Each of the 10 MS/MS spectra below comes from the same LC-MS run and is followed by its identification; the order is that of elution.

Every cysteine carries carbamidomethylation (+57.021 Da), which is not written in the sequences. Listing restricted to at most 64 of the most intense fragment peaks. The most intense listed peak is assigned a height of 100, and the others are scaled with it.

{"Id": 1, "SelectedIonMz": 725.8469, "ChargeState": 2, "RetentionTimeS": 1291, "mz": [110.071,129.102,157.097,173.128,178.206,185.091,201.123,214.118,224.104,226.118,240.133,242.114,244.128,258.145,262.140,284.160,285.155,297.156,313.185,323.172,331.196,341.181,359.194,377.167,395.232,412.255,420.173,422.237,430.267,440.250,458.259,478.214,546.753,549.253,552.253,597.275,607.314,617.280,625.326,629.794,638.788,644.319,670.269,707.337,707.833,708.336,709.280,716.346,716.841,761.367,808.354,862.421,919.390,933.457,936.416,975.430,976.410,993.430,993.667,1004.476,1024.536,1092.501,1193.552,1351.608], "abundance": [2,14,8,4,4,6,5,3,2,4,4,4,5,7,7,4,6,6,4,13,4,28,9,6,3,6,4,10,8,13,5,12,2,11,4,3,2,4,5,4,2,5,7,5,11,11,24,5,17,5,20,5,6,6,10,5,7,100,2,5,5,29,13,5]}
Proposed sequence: VGTTVGQVCATDKD [very high, 99%]
Elemental formula: C58H99N17O24S; Precursor mass error: +1.6 ppm; Matched intensity: 72%; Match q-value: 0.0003; Neutral mass: 1449.679 Da
Ions assigned:
129.102	a(2)
157.097	b(2)
173.128	int. TV-CO
201.123	int. TV
240.133	b(3)-H2O
244.128	y(2)-H2O
258.145	b(3)
262.140	y(2)
285.155	int. VGQ
331.196	a(4)
341.181	b(4)-H2O
359.194	b(4)
377.167	y(3)
430.267	a(5)
440.250	b(5)-H2O
458.259	b(5)
478.214	y(4)
546.753	y(10)^2
549.253	y(5)
597.275	y(11)^2
625.326	b(7)-H2O
638.788	y(12)-H2O^2
709.280	y(6)
716.841	prec-H2O^2
808.354	y(7)
919.390	y(8)-NH3
936.416	y(8)
975.430	y(9)-H2O
976.410	y(9)-NH3
993.430	y(9)
1092.501	y(10)
1193.552	y(11)
1351.608	y(13)

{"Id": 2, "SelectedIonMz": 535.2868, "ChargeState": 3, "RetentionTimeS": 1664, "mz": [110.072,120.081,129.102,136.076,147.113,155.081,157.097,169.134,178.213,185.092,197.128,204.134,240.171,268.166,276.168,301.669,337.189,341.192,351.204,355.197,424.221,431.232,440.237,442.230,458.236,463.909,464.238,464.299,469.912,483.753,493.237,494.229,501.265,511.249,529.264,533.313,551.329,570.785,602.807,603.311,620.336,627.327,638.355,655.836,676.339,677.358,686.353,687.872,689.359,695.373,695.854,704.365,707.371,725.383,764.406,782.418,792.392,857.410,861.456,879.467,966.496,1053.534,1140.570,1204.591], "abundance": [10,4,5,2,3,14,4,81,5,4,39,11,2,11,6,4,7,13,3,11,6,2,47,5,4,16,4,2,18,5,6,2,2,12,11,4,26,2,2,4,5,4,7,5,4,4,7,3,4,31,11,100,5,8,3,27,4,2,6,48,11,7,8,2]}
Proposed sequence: PVPGLSSSPSGSPLHGK [very high, 99%]
Elemental formula: C70H114N20O23; Precursor mass error: +1.2 ppm; Matched intensity: 81%; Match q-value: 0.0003; Neutral mass: 1602.839 Da
Ions assigned:
110.072	imm(H)
129.102	y(1)-H2O
147.113	y(1)
155.081	int. PG
157.097	int. SP-CO
169.134	a(2)
185.092	int. SP
197.128	b(2)
204.134	y(2)
268.166	int. PGL
276.168	y(5)^2
341.192	y(3)
351.204	b(4)
355.197	int. PGLS
431.232	y(9)-H2O^2
440.237	y(9)^2
442.230	int. PGLSS
469.912	y(15)^3
483.753	y(10)^2
529.264	int. PGLSSS
533.313	b(6)-H2O
570.785	y(12)^2
620.336	b(7)-H2O
627.327	y(13)^2
638.355	b(7)
655.836	y(14)^2
695.373	y(7)
695.854	y(15)-NH3^2
704.365	y(15)^2
707.371	b(8)-H2O
725.383	b(8)
764.406	y(8)-H2O
782.418	y(8)
861.456	y(9)-H2O
879.467	y(9)
966.496	b(11)
1053.534	b(12)
1140.570	y(12)

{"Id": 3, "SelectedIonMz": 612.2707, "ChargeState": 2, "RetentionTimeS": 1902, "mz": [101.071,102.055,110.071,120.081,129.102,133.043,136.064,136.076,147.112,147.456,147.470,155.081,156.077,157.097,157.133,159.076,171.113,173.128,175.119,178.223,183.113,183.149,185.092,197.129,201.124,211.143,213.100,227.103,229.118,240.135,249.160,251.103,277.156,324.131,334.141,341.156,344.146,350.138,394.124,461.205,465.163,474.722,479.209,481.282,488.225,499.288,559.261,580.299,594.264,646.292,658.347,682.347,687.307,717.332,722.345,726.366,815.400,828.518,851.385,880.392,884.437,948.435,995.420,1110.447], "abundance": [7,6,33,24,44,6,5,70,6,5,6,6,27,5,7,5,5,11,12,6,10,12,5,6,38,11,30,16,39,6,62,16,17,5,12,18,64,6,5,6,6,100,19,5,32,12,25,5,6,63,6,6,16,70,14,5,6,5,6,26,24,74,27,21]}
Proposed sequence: LDDYASAFQGH [very high, 99%]
Elemental formula: C54H74N14O19; Precursor mass error: +1.1 ppm; Matched intensity: 51%; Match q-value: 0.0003; Neutral mass: 1222.527 Da
Ions assigned:
101.071	imm(Q)
110.071	imm(H)
120.081	imm(F)
136.076	imm(Y)
156.077	y(1)
159.076	int. AS
201.124	a(2)
213.100	y(2)
229.118	b(2)
324.131	y(3)-NH3
341.156	y(3)
344.146	b(3)
350.138	int. DYA
394.124	int. DDY
465.163	int. DDYA
488.225	y(4)
559.261	y(5)
646.292	y(6)
717.332	y(7)
880.392	y(8)
995.420	y(9)
1110.447	y(10)

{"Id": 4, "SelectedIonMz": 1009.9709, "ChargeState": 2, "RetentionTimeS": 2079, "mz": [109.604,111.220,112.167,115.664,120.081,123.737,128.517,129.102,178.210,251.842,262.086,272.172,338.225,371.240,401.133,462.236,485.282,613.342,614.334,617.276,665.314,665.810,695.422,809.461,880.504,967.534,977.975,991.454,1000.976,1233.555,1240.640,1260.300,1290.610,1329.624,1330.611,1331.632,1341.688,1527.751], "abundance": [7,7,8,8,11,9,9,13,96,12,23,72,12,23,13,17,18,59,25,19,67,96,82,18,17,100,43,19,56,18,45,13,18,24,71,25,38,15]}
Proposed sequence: NM(+15.99)ETGETCISANPLNVPR [very high, 99%]
Elemental formula: C81H135N25O31S2; Precursor mass error: +3.7 ppm; Matched intensity: 45%; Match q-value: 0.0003; Neutral mass: 2017.927 Da
Ions assigned:
262.086	b(2)
272.172	y(2)
371.240	y(3)
485.282	y(4)
695.422	y(6)
809.461	y(7)
880.504	y(8)
967.534	y(9)
977.975	prec-CH4SO^2
1000.976	prec-H2O^2
1240.640	y(11)
1341.688	y(12)
1527.751	y(14)

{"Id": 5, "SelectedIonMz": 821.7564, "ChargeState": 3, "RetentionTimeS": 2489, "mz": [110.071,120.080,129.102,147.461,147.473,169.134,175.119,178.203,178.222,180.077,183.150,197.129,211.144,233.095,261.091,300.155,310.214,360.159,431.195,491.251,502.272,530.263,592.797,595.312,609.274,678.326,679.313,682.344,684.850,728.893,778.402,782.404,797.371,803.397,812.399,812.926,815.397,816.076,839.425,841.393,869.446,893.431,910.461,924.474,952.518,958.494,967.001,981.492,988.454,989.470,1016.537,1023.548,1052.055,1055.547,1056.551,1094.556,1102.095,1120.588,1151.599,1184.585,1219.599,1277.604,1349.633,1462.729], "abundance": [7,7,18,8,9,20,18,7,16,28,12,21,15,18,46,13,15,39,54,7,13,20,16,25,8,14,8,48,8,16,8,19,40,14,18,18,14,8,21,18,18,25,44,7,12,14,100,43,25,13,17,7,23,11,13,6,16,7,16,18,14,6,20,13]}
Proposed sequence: MEVAVPVKQEAEGLALDSPWHR with an M+1 precursor [very high, 99%]
Elemental formula: C109H172N30O33S; Matched intensity: 56%; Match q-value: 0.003; Neutral mass: 2462.247 Da (M+1 peak)
Ions assigned:
110.071	imm(H)
169.134	int. VP-CO
175.119	y(1)
197.129	int. VP
233.095	a(2)
261.091	b(2)
300.155	int. EVA
360.159	b(3)
431.195	b(4)
491.251	y(8)^2
502.272	a(5)
530.263	b(5)
595.312	y(4)
682.344	y(5)
684.850	b(13)^2
797.371	y(6)
893.431	y(7)-NH3
910.461	y(7)
958.494	y(17)-NH3^2
967.001	y(17)^2
981.492	y(8)
1016.537	y(18)^2
1052.055	y(19)^2
1151.599	y(10)

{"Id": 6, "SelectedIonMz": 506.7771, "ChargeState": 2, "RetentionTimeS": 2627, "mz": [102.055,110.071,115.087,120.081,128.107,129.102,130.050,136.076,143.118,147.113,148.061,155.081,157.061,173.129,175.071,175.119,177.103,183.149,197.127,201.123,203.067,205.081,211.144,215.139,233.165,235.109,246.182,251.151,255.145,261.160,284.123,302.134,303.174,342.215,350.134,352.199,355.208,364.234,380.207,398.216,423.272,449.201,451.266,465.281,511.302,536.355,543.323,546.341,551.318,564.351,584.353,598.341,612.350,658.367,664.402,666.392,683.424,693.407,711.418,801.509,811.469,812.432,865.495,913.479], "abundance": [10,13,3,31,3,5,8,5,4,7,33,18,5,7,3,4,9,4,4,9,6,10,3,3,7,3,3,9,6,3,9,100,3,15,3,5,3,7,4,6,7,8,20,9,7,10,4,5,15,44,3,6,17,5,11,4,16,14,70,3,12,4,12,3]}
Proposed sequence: VTLHLFPGE [very high, 99%]
Elemental formula: C48H73N11O13; Precursor mass error: +0.7 ppm; Matched intensity: 74%; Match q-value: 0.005; Neutral mass: 1011.540 Da
Ions assigned:
102.055	imm(E)
110.071	imm(H)
120.081	imm(F)
130.050	y(1)-H2O
148.061	y(1)
155.081	int. PG
173.129	a(2)
197.127	int. TL-H2O
201.123	b(2)
205.081	y(2)
215.139	int. TL
233.165	int. LF-CO
251.151	int. LH
261.160	int. LF
284.123	y(3)-H2O
302.134	y(3)
352.199	int. TLH
364.234	int. LHL
398.216	int. HLF
423.272	a(4)
449.201	y(4)
451.266	b(4)
465.281	int. TLHL
511.302	int. LHLF
536.355	a(5)
546.341	b(5)-H2O
564.351	b(5)
683.424	a(6)
693.407	b(6)-H2O
711.418	b(6)
812.432	y(7)
865.495	b(8)
913.479	y(8)

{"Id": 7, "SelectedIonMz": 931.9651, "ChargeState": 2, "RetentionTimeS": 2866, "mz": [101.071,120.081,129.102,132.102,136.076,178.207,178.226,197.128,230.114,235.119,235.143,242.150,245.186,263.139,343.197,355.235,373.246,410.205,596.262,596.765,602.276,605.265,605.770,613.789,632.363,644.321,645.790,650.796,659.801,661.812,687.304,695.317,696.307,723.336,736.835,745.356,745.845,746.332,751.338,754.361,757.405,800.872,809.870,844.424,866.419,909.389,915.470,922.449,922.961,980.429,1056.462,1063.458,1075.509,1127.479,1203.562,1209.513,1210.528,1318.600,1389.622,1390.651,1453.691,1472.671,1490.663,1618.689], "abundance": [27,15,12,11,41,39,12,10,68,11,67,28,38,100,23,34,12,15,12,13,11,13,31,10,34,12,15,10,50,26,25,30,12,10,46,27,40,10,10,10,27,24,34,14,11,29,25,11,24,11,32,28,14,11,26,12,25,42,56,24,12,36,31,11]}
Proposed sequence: VYFPHLSACQDATQLL [high, 90%]
Elemental formula: C84H127N21O25S; Precursor mass error: +6.6 ppm; Matched intensity: 67%; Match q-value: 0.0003; Neutral mass: 1861.916 Da
Ions assigned:
101.071	imm(Q)
120.081	imm(F)
132.102	y(1)
136.076	imm(Y)
230.114	int. TQ
235.119	int. PH
235.143	a(2)
242.150	int. QL
245.186	y(2)
263.139	b(2)
343.197	int. TQL
355.235	y(3)-H2O
373.246	y(3)
410.205	b(3)
602.276	b(10)^2
644.321	b(5)
650.796	b(11)-H2O^2
659.801	b(11)^2
695.317	b(12)^2
736.835	b(13)-H2O^2
745.845	b(13)^2
757.405	b(6)
800.872	y(14)^2
809.870	b(14)^2
844.424	b(7)
866.419	b(15)^2
915.470	b(8)
922.961	prec-H2O^2
1075.509	b(9)
1203.562	b(10)
1318.600	b(11)
1389.622	b(12)
1453.691	y(13)
1472.671	b(13)-H2O
1490.663	b(13)

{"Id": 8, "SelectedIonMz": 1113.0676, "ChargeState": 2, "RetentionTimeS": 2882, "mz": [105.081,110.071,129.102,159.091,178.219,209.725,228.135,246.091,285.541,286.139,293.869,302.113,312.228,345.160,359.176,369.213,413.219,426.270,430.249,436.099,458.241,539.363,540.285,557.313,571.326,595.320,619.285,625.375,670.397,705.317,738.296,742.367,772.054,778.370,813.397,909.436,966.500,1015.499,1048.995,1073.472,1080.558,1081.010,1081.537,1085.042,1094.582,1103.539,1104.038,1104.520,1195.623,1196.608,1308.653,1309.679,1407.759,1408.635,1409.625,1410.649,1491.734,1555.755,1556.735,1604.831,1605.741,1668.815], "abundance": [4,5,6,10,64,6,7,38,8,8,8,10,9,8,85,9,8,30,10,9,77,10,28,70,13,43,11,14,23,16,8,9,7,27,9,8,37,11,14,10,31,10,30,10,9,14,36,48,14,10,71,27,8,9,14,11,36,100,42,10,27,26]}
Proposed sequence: MNLVVIPDSLQTTAM(+15.99)PQTLH [high, 90%]
Elemental formula: C96H161N25O31S2; Precursor mass error: -1.1 ppm; Matched intensity: 53%; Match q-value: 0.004; Neutral mass: 2224.121 Da
Ions assigned:
110.071	imm(H)
228.135	int. NL
246.091	b(2)
312.228	int. LVV
359.176	b(3)
426.270	int. NLVV
430.249	a(4)
458.241	b(4)
540.285	b(5)-NH3
557.313	b(5)
595.320	y(5)
670.397	b(6)
742.367	y(6)
778.370	y(14)^2
813.397	y(7)
1015.499	y(9)
1104.038	prec-H2O^2
1491.734	y(14)-CH4SO
1555.755	y(14)
1556.735	y(14) isotope
1604.831	y(15)-CH4SO
1668.815	y(15)

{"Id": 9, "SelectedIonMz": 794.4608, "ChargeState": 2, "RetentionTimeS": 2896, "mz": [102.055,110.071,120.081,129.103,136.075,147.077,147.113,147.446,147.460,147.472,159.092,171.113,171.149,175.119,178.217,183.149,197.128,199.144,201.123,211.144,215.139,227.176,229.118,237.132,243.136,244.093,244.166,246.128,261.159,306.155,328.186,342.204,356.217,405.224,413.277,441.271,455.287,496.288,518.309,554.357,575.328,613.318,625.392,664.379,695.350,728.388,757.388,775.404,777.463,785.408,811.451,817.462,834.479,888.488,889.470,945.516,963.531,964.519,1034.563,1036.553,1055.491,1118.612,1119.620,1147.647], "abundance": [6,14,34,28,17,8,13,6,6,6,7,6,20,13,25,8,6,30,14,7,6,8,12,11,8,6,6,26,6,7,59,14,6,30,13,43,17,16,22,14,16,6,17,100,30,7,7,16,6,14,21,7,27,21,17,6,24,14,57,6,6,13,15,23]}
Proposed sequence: VVELLAEGIPAHVIQ [very high, 99%]
Elemental formula: C73H122N18O21; Precursor mass error: +2.4 ppm; Matched intensity: 64%; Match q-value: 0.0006; Neutral mass: 1586.907 Da
Ions assigned:
102.055	imm(E)
110.071	imm(H)
147.077	y(1)
171.113	int. GI
171.149	a(2)
183.149	int. IP-CO
199.144	b(2)
201.123	int. VE-CO
211.144	int. IP
227.176	int. LL
229.118	int. VE
237.132	int. HV
243.136	y(2)-NH3
306.155	int. PAH
328.186	b(3)
342.204	y(3)-NH3
356.217	int. ELL
405.224	int. PAHV
413.277	a(4)
441.271	b(4)
455.287	int. VELL
496.288	y(4)
518.309	int. PAHVI
554.357	b(5)
625.392	b(6)
664.379	y(6)
777.463	y(7)
811.451	b(8)
817.462	y(8)-NH3
834.479	y(8)
945.516	y(9)-H2O
963.531	y(9)
964.519	y(9) isotope
1034.563	y(10)
1147.647	y(11)

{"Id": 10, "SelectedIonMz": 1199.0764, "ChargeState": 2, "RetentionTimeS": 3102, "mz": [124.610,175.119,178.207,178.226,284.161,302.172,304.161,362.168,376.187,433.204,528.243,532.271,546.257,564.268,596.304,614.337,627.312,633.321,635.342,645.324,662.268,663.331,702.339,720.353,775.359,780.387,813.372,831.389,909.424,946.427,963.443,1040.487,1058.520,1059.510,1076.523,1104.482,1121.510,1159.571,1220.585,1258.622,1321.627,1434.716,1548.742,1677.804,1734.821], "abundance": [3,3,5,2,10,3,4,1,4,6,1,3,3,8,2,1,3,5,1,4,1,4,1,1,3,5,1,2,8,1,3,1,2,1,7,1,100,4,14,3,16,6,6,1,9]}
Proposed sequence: STIFDVGENLTVPDEFTVEER [very high, 99%]
Elemental formula: C105H161N25O39; Precursor mass error: -0.0 ppm; Matched intensity: 92%; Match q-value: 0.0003; Neutral mass: 2396.138 Da
Ions assigned:
175.119	y(1)
284.161	b(3)-H2O
302.172	b(3)
304.161	y(2)
362.168	int. FDV
376.187	int. IFD
433.204	y(3)
532.271	y(4)
546.257	b(5)-H2O
564.268	b(5)
633.321	y(5)
635.342	a(6)
645.324	b(6)-H2O
663.331	b(6)
702.339	b(7)-H2O
720.353	b(7)
780.387	y(6)
831.389	b(8)-H2O
909.424	y(7)
946.427	b(9)-NH3
963.443	b(9)
1058.520	b(10)-H2O
1059.510	b(10)-NH3
1076.523	b(10)
1104.482	y(9)-NH3
1121.510	y(9)
1159.571	b(11)-H2O
1220.585	y(10)
1258.622	b(12)-H2O
1321.627	y(11)
1434.716	y(12)
1548.742	y(13)
1677.804	y(14)
1734.821	y(15)

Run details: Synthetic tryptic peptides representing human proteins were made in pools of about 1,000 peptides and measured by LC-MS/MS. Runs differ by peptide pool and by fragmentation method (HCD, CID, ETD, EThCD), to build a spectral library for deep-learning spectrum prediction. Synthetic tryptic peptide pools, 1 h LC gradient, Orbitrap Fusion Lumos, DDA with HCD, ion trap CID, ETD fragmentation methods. The fragmentation method was HCD. Origin: chemical peptide synthesis.